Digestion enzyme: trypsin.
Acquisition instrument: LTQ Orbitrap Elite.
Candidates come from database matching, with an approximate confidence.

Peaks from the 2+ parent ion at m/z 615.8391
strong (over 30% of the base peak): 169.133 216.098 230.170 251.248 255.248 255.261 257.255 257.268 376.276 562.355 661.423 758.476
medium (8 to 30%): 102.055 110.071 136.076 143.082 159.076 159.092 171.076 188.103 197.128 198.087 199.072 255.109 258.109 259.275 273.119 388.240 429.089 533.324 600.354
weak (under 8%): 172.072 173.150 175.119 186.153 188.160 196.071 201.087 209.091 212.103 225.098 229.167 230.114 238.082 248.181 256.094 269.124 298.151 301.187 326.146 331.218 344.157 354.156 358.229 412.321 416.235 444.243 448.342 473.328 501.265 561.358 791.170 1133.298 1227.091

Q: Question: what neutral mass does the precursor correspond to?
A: By the relation M = (m/z − 1.00728) × 2, M is 1229.664 Da.

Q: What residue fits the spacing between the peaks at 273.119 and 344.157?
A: The gap amounts to 71.038; the matching residue is alanine (A) at residue mass 71.037.

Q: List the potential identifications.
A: NTGAEPVWK[TMT6plex]
Posterior probability: 99%
Runners-up: none in contention

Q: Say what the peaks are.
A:
| m/z | ion |
|---|---|
| 376.276 | y1 |
| 562.355 | y2 |
| 661.423 | y3 |
| 758.476 | y4 |
| 216.098 | b2 |
| 273.119 | b3 |
| 344.157 | b4 |
| 198.087 | b2-18 |
| 199.072 | b2-17 |
| 255.109 | b3-18 |
| 256.094 | b3-17 |
| 326.146 | b4-18 |
| 188.103 | a2 |
| 212.103 | int. TGA-18 |
| 230.114 | int. TGA |
| 258.109 | int. GAE |
| 102.055 | immonium E |
| 159.092 | immonium W |
| 230.170 | cleaved tag |

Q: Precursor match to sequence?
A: The calculated m/z comes out at 615.8376, for an error of +2.4 ppm.

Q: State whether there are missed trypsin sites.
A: It has none.